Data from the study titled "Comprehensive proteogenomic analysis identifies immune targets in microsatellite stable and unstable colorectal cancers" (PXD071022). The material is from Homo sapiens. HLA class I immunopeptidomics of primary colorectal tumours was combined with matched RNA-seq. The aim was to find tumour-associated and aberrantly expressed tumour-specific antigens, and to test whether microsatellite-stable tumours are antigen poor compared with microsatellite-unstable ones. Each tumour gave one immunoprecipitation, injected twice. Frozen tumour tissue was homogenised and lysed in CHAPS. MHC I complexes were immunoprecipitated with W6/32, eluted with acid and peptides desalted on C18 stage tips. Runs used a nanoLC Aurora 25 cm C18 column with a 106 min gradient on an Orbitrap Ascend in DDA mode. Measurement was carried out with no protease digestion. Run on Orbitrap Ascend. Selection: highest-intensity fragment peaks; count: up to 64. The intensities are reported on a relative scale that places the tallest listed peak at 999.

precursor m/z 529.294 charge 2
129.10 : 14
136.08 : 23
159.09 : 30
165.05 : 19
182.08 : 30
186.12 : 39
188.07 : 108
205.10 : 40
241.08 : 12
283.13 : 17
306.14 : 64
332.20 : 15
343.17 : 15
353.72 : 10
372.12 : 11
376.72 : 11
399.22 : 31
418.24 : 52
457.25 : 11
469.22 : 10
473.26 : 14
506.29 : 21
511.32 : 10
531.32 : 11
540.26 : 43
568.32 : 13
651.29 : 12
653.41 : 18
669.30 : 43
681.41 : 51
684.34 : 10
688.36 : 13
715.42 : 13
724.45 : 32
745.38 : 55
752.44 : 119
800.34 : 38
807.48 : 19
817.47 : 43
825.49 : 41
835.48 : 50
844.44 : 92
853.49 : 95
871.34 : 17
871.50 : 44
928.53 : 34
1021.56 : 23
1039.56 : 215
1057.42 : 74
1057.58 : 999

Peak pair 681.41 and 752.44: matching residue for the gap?
For a gap of 71.03, the match is alanine (A), with residue mass 71.04.

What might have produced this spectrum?
  EGRPKLATW, 99%

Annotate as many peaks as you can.
159.09 -> imm. W | 205.10 -> y1+ | 306.14 -> y2+ | 332.20 -> b6-H2O++ | 343.17 -> b3+ | 376.72 -> b7++ | 418.24 -> b8-H2O++ | 511.32 -> PKLAT internal | 568.32 -> b5+ | 653.41 -> a6+ | 681.41 -> b6+ | 715.42 -> y6+ | 724.45 -> a7+ | 752.44 -> b7+ | 825.49 -> a8+ | 835.48 -> b8-H2O+ | 853.49 -> b8+ | 871.50 -> y7+ | 928.53 -> y8+ | 1057.58 -> precursor+

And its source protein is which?
Glutathione S-transferase theta-1 (GSTT1, P30711), residues 186 to 194.